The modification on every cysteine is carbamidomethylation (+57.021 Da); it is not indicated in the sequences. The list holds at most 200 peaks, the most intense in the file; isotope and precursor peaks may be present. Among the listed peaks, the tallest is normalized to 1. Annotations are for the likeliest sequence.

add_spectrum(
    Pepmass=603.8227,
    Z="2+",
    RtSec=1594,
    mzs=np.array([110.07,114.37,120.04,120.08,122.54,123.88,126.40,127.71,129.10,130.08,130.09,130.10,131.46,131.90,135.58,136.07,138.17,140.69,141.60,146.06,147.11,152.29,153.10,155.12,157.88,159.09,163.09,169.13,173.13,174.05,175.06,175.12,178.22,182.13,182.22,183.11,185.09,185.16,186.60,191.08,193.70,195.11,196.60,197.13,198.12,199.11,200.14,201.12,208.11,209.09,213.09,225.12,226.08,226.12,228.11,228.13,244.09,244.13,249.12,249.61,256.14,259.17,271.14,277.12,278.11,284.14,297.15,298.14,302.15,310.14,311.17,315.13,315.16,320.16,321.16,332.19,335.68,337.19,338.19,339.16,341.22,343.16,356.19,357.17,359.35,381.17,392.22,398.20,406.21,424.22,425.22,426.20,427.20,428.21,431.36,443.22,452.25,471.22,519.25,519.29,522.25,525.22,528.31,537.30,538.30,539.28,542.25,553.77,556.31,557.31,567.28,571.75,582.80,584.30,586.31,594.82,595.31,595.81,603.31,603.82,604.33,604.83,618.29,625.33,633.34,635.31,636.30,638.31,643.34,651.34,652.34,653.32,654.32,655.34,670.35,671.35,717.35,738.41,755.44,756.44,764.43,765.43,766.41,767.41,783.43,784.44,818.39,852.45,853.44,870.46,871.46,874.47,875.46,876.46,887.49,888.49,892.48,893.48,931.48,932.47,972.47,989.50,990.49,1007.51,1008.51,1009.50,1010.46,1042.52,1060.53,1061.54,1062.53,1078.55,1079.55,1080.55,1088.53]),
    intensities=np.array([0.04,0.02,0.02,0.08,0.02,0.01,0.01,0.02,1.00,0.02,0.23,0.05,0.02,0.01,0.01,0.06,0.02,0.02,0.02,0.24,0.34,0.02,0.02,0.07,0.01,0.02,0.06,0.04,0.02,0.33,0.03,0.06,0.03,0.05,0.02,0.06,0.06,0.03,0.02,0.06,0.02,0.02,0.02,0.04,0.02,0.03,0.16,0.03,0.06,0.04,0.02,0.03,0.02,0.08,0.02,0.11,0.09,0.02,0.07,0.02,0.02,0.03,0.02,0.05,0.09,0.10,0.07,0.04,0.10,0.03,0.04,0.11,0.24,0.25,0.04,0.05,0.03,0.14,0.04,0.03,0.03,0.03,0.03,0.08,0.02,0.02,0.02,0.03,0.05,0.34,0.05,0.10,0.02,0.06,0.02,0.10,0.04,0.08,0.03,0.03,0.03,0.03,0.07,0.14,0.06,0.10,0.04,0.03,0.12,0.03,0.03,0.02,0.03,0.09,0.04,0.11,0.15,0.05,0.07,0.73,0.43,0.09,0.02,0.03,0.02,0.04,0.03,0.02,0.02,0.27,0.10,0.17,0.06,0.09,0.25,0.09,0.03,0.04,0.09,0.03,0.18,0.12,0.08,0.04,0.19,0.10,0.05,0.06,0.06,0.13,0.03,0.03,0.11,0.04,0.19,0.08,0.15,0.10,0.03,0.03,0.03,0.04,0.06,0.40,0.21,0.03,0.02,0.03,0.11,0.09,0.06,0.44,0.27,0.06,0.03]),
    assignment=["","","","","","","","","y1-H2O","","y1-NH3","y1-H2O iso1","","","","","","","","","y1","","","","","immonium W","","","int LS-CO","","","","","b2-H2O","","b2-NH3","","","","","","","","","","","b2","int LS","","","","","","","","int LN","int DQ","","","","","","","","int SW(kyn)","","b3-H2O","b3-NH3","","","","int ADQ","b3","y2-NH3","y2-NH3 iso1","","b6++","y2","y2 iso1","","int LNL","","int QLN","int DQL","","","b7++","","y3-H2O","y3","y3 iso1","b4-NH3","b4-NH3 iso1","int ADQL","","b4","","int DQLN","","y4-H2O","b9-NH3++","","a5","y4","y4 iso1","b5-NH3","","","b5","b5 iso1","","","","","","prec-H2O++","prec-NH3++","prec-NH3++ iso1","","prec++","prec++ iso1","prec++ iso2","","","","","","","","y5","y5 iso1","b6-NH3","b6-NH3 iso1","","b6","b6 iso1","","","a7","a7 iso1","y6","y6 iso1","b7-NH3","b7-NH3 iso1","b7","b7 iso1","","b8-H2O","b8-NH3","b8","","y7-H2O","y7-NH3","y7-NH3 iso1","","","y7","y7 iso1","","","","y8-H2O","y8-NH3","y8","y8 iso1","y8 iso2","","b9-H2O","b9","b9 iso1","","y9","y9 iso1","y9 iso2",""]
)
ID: KADQLNLSW(kyn)K
Posterior probability: 90%
Runners-up: none close
Modifications: oxidation to kynurenine on W9
Formula: C53H87N15O17
Share of listed intensity explained: 73%
Bond coverage: 9 of 9
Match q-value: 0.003
Observed mass: 1205.631 Da
Order not shown by the fragments: none

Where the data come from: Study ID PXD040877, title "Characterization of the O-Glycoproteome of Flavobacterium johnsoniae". Sample: Flavobacterium johnsoniae UW101. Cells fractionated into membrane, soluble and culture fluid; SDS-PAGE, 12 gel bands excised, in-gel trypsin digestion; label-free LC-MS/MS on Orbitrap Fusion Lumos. Conditions of this sample: strain: UW101; material: soluble fraction; extract: SDS-PAGE gel bands, trypsin digest. Digestion protease: trypsin. The spectra were recorded on Orbitrap Fusion Lumos.